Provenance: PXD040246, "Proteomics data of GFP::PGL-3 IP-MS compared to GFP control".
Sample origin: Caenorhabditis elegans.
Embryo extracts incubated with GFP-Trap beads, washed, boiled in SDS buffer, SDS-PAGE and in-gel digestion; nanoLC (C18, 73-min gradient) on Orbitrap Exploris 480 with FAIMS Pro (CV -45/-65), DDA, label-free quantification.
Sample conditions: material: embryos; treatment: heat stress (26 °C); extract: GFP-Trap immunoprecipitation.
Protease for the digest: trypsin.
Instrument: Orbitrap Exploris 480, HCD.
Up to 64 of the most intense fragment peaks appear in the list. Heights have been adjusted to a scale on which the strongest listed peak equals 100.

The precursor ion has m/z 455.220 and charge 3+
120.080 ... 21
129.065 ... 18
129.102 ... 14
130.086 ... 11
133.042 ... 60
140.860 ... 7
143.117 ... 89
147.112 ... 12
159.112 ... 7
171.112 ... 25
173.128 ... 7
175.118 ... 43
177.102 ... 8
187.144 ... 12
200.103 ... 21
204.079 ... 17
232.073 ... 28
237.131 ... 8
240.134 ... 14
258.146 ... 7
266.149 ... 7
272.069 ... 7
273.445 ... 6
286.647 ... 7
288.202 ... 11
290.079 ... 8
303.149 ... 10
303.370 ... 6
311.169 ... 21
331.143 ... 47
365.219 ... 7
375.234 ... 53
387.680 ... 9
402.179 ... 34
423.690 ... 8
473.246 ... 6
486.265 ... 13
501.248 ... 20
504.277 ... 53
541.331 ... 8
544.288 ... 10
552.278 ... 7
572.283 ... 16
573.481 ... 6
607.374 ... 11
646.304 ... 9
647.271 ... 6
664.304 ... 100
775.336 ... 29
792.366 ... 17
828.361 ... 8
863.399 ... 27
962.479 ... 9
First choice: GLC[Carbamidomethyl]AVAQC[Carbamidomethyl]ESLR, probability 0.99
Mods: carbamidomethylation on C3 and carbamidomethylation on C8; Formula: C54H94N18O19S2; Theoretical neutral mass: 1362.6384 Da; Intensity explained: 75%; Protein match: Small ribosomal subunit protein uS3 (rps-3, P48152); Protein positions: 97-108; Species: Caenorhabditis elegans; Neutral mass: 1362.638 Da
Fragment matches: immonium C(cam) = 133.04; a2 = 143.12; b2 = 171.11; y1 = 175.12; int(AQ) = 200.10; int(C[Carbamidomethyl]A-CO) = 204.08; int(C[Carbamidomethyl]A) = 232.07; int(C[Carbamidomethyl]E-H2O) = 272.07; y2 = 288.20; int(C[Carbamidomethyl]E) = 290.08; a3 = 303.15; b3 = 331.14; y3 = 375.23; y6-H2O 2+ = 387.68; b4 = 402.18; y7-NH3 2+ = 423.69; y4-H2O = 486.27; b5 = 501.25; y4 = 504.28; a6 = 544.29; b6 = 572.28; y5 = 664.30; y6-NH3 = 775.34; y6 = 792.37; y7 = 863.40; y8 = 962.48